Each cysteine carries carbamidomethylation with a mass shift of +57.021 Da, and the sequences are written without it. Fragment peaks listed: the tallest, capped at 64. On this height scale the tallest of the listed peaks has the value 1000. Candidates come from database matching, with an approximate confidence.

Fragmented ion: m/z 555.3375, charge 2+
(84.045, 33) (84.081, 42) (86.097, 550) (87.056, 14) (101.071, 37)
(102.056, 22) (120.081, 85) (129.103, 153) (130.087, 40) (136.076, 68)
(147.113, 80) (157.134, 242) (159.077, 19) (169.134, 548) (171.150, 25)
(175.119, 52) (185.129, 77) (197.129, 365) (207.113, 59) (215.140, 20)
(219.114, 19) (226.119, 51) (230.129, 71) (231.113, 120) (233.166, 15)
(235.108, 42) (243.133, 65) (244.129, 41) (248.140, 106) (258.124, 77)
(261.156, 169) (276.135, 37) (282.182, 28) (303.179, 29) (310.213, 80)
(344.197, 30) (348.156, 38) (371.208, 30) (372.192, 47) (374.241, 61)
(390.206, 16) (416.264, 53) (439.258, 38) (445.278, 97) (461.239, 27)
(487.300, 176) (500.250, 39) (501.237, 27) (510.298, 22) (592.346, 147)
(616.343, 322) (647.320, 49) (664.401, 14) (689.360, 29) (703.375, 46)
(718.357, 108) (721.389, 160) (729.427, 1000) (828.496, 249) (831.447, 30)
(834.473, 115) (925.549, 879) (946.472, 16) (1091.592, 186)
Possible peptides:
1) ALPVLEAIQR | 0.99
Modified residues: none; Formula: C50H88N14O14; Theoretical neutral mass: 1108.6604 Da; Precursor mass error: +0.0 ppm; Cleavages seen: 8 of 9; Species: Enterobacter cloacae; Observed mass: 1108.660 Da; Order not fixed by the main ion series: A1-L2
Fragment annotation: 84.05 Imm-E-H2O | 86.10 Imm-L/I | 101.07 Imm-Q | 102.06 Imm-E | 157.13 a2 | 169.13 int. PV-CO | 175.12 y1 | 185.13 b2 | 197.13 int. PV | 215.14 int. LE-CO | 243.13 int. LE | 282.18 b3 | 303.18 y2 | 310.21 int. LPV | 416.26 y3 | 439.26 int. PVLE | 487.30 y4 | 616.34 y5 | 729.43 y6 | 828.50 y7 | 925.55 y8

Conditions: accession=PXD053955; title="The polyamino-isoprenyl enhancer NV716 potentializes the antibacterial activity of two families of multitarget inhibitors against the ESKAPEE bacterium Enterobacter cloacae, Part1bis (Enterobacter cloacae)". Source organism: Enterobacter cloacae. Experimental condition: strain: ATCC 23355; material: cell lysate; extract: streptavidin enrichment of click-labelled proteins. Proteins were subjected to digestion with trypsin. Instrument | Q Exactive Plus. Fragment m/z values are singly charged equivalents where a charge could be assigned, and as recorded otherwise.